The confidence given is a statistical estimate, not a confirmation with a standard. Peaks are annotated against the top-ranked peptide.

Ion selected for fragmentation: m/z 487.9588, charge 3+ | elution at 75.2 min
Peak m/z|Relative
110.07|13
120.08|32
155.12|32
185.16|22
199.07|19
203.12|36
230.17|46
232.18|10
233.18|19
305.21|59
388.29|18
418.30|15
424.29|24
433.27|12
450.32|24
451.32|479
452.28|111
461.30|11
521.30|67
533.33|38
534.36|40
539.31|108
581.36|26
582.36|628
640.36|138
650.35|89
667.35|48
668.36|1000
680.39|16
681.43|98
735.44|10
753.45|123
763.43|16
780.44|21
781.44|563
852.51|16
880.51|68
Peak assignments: 120.08 (immonium F); 305.21 (cleaved tag); 424.29 (a1); 451.32 (y1); 452.28 (b1); 521.30 (b2-H2O); 539.31 (b2); 582.36 (y2); 640.36 (a3); 650.35 (b3-H2O); 668.36 (b3); 681.43 (y3); 753.45 (a4); 763.43 (b4-H2O); 781.44 (b4); 852.51 (a5); 880.51 (b5)
Peptide call: (+304.21)-FSELVMK(+304.21) (confident, 99%)
Mods: a TMTpro tag on the N-terminus and a TMTpro tag on K7 | Calculated monoisotopic mass: 1460.8558 Da | Protein: Cytoskeleton-associated protein 5 (Ckap5, A0A8I6ALB1) | Location: 1713-1719 | Species: Rattus norvegicus | Measured neutral mass: 1460.855 Da | Residues the ladder does not order: none

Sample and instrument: The analysed material came from Rattus norvegicus. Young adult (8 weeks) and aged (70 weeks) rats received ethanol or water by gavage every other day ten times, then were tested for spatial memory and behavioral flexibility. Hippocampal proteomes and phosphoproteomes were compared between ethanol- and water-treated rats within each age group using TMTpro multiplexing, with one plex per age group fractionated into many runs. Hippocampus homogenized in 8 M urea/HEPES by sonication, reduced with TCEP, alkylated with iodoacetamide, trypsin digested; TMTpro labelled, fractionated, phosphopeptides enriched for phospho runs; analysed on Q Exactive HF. Recorded for this sample: material: hippocampus; time: young adult (8 weeks old at start); tmt mix: ethanol gavage and water gavage rats; fraction: 13. Enzyme used for proteolysis: trypsin. The instrument in this experiment was Q Exactive HF.